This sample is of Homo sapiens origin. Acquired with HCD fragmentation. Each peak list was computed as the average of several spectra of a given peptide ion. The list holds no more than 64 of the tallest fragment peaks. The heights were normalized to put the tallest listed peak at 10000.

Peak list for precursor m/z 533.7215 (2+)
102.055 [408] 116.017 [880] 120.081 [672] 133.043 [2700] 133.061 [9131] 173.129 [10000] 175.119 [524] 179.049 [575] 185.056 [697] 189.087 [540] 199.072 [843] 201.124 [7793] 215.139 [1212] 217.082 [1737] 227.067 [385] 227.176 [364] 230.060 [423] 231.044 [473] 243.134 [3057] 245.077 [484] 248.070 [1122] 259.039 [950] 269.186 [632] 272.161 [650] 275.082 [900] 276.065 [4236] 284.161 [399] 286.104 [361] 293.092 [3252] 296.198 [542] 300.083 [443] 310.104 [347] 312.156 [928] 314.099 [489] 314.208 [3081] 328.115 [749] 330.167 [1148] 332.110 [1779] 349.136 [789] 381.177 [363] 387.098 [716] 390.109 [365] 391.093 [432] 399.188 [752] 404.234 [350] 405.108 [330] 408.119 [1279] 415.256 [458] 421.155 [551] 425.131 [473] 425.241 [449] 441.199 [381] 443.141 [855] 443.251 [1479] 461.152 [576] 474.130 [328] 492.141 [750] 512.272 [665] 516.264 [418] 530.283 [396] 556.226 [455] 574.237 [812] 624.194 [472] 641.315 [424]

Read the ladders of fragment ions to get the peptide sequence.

The 2+ precursor ion, m/z 533.7215, has neutral mass 1065.428 Da.

Take water plus a proton (19.018) as the start and read the y series from the C-terminus:
y1 133.061: +114.043 = N
y ion 293.092: +160.031 = tentatively C + G, order unknown
y ion 408.119: +115.027 = D
y ion 624.194: +216.075 = tentatively C + L/I, or D + T, or E + S, order unknown
From: last y ion; to: whole peptide (MH+); difference: 442.24 = unidentified residues

b series | from N-terminus | start H+ (1.007):
b2 201.124: +200.117 = tentatively L/I + S, or T + V, order unknown
b3 314.208: +113.084 = L/I
b4 443.251: +129.043 = E
b5 530.283: +87.032 = S

From b 530.283, y 408.119 and the neutral mass: 129.04 = E

These steps get as far as [200.117]LESED[160.031]N, leaving the gaps open. L stands for leucine or isoleucine, which have the same mass.

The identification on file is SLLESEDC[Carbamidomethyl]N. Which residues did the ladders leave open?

200.117 Da is SL, whose residues add up to 200.116.
160.031 Da is C[Carbamidomethyl], whose residues add up to 160.031.
Whole peptide: calculated 1065.428 Da, measured 1065.428.

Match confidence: confident, 99%
Labelled peaks: imm. E 102.06; imm. C(cam) 133.04; y1 133.06; a2 173.13; ES-CO internal 189.09; ES-H2O internal 199.07; b2 201.12; LE-CO internal 215.14; ES internal 217.08; ED-H2O internal 227.07; LL internal 227.18; LE internal 243.13; ED internal 245.08; y2-H2O 275.08; y2-NH3 276.07; y2 293.09; b3-H2O 296.20; LES-H2O internal 312.16; SED-H2O internal 314.10; b3 314.21; LES internal 330.17; SED internal 332.11; EDC[Carbamidomethyl]-H2O internal 387.10; y3-H2O 390.11; y3-NH3 391.09; EDC[Carbamidomethyl] internal 405.11; y3 408.12; a4 415.26; b4-H2O 425.24; b4 443.25; ESED internal 461.15; SEDC[Carbamidomethyl] internal 492.14; b5-H2O 512.27; b5 530.28; y5 624.19; b6-H2O 641.32